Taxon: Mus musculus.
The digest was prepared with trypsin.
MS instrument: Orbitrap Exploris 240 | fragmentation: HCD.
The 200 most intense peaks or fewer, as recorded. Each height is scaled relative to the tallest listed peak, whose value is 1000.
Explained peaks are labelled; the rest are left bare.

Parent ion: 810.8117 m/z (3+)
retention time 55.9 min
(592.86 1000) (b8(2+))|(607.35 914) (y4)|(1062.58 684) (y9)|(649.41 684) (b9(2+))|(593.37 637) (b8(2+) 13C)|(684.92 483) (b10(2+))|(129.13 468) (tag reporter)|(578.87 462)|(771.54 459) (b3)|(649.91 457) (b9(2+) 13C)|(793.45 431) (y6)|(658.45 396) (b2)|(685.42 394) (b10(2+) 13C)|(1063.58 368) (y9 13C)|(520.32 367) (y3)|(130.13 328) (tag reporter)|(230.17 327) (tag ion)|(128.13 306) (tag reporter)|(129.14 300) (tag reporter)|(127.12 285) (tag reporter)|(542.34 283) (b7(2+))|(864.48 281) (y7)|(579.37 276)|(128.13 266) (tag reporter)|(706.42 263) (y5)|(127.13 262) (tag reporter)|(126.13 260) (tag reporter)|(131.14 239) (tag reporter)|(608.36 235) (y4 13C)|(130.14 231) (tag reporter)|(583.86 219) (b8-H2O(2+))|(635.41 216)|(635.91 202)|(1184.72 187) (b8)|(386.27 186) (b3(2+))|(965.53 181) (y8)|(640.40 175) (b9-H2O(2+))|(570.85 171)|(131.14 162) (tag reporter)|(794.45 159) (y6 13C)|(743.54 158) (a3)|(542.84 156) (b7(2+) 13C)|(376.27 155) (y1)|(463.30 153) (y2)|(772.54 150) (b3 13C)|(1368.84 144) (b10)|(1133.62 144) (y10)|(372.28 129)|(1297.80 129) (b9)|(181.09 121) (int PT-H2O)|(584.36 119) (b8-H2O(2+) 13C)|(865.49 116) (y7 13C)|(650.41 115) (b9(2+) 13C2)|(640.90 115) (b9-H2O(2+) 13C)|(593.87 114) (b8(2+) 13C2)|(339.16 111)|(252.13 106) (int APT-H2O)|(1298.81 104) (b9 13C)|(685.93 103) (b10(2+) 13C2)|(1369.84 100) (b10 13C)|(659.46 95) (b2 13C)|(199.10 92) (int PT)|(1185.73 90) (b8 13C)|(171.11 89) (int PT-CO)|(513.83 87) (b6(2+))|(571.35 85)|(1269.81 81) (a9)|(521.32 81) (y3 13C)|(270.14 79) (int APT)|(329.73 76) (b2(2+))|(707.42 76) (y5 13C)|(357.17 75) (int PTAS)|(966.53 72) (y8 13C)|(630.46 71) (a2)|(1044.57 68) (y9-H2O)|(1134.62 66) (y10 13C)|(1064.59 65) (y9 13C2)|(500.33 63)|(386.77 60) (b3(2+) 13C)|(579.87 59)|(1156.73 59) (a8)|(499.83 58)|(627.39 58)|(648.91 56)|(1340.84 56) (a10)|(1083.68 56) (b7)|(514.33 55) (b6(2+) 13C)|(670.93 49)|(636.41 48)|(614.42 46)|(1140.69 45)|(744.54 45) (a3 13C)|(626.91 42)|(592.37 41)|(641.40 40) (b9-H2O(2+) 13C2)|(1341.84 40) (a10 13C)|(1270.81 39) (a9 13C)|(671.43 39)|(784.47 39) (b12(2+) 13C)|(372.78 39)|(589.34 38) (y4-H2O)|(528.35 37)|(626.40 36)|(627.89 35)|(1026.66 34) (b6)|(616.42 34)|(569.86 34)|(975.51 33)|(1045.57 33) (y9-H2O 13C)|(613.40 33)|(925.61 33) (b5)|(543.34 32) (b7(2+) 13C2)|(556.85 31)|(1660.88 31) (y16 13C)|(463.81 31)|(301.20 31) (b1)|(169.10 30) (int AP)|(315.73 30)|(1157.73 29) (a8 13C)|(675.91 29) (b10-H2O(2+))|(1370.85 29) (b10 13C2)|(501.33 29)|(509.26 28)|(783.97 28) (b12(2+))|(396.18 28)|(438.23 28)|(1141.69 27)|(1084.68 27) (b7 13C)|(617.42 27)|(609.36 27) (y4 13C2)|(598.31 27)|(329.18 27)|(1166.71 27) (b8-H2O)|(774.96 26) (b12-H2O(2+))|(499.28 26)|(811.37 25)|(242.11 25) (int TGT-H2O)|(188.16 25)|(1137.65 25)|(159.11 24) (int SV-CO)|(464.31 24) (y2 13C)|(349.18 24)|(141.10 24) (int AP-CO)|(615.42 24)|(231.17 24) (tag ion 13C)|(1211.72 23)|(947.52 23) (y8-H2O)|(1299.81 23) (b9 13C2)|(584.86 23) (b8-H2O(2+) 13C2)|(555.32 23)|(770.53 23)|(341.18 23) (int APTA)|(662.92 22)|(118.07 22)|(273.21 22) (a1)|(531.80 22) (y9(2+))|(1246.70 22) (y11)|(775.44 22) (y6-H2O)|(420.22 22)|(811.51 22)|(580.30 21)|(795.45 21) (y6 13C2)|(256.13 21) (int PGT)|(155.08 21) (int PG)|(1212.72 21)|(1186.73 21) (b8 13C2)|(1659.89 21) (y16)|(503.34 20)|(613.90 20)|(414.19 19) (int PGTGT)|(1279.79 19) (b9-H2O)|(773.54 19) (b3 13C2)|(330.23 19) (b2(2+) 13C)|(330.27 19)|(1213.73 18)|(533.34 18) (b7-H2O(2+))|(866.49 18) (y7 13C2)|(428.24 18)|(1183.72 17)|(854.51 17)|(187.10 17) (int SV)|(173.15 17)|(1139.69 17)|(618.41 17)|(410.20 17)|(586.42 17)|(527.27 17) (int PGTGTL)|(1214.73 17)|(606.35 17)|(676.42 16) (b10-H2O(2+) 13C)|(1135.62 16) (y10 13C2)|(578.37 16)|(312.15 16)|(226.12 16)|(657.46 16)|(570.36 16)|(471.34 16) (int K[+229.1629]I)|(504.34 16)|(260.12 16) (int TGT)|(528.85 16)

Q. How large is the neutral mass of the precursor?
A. Take the m/z, subtract 1.00728, multiply what remains by 3, and you get 2429.413 Da.

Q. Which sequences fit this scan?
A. [+229.1629]-AK[+229.1629]IPGTGTLAPTASVSGSK[+229.1629]
Confidence: near certain

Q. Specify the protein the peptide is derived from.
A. Reticulon-2 (Rtn2, O70622), residues 449 to 467.

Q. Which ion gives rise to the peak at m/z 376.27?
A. For m/z 376.27, the assignment is y1: the last residue (K), charge 1+.